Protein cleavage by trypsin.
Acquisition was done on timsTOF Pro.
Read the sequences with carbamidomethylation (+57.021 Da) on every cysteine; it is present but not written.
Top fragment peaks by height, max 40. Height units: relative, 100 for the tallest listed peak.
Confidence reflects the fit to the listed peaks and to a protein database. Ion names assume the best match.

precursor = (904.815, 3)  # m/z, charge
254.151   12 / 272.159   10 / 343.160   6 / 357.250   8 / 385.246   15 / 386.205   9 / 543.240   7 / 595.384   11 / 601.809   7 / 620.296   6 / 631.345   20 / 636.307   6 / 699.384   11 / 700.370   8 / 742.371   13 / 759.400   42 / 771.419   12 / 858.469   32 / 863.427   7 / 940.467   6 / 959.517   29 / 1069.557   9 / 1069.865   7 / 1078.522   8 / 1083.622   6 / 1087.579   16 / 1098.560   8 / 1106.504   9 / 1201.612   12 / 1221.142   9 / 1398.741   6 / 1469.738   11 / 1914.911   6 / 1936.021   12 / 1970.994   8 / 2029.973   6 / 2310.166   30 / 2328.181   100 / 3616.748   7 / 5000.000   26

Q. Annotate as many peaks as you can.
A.
m/z 254.151: b3-H2O
m/z 272.159: b3
m/z 343.160: internal-DLN
m/z 357.250: a4
m/z 385.246: b4
m/z 386.205: y3-H2O
m/z 595.384: b6
m/z 631.345: y5
m/z 699.384: internal-PLFNNI
m/z 742.371: y6-NH3
m/z 759.400: y6
m/z 858.469: y7
m/z 863.427: y15-NH3²⁺
m/z 959.517: y8
m/z 1069.557: y9-H2O
m/z 1083.622: b10
m/z 1087.579: y9
m/z 1201.612: y10
m/z 1221.142: y21²⁺
m/z 1398.741: b13
m/z 1936.021: b18-H2O
m/z 1970.994: y17
m/z 2310.166: y20-H2O
m/z 2328.181: y20

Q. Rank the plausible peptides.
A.
  ASLLPLFNNIAEDLNQTVQNLEQK	high

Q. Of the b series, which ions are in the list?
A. b3, b4, b6, b10 and b13.

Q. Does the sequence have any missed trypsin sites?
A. Zero missed sites.

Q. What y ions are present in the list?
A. y5, y6, y7, y8, y9, y10, y17, y20 and y21.

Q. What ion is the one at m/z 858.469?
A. The ion y7 gives the peak at m/z 858.469; it corresponds to the last 7 residues (VQNLEQK), charge 1+.